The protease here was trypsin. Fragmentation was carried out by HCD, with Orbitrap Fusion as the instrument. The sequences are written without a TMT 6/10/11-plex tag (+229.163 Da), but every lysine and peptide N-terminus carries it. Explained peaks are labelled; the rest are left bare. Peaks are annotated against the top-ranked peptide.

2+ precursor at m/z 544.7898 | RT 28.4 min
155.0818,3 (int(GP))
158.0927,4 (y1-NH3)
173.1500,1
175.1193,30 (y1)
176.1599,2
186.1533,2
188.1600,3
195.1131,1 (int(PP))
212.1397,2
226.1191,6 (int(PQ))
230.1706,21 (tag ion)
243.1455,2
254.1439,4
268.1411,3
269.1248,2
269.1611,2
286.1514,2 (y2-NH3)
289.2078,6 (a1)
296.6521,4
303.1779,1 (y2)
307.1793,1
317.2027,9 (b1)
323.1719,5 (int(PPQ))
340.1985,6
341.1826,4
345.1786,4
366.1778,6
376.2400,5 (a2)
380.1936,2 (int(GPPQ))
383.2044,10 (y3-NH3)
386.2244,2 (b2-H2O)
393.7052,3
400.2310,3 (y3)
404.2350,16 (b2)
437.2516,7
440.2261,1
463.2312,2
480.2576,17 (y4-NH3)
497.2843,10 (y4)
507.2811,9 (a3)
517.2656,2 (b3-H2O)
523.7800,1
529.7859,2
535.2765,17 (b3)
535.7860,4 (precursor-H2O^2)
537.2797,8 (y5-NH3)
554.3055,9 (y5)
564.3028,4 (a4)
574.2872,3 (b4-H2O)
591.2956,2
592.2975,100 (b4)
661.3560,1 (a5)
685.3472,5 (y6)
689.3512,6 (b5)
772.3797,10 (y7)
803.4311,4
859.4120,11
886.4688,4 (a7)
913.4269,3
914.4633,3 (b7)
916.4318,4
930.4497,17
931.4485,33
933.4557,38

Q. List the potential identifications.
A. SSMGPPQR
P(correct): 99%

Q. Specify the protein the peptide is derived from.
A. Large ribosomal subunit protein uL1 (RpL10Ab, Q9VTP4), residues 208 to 215.